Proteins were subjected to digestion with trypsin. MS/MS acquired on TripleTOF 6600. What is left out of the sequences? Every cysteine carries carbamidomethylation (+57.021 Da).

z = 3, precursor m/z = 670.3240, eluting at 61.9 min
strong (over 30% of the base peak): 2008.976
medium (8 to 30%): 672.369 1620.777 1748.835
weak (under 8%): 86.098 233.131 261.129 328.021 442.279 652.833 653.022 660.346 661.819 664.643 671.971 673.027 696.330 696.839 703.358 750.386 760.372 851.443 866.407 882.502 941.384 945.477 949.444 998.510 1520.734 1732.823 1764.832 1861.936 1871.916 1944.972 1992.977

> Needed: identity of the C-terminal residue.
Arginine, R.

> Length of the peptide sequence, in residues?
Number of residues: 18.

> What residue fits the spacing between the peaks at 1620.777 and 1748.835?
Delta = 128.058; match: glutamine (Q) (residue mass 128.059).

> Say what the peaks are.
660.346 → y6
945.477 → y9
652.833 → y12^2
696.330 → y13^2
760.372 → y14^2
1620.777 → y15
1748.835 → y16
1861.936 → y17
261.129 → b2
949.444 → b8
866.407 → y16-NH3^2
233.131 → a2
664.643 → p-NH3^3
86.098 → L/I immonium

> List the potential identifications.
{"M(+15.99)IQTQSMLDVADNSGARR": "confident"}

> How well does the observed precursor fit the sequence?
Error in ppm: +1.8 (calculated m/z 670.3228).

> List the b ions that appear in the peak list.
b2 and b8.

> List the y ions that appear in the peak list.
y6, y9, y12, y13, y14, y15, y16 and y17.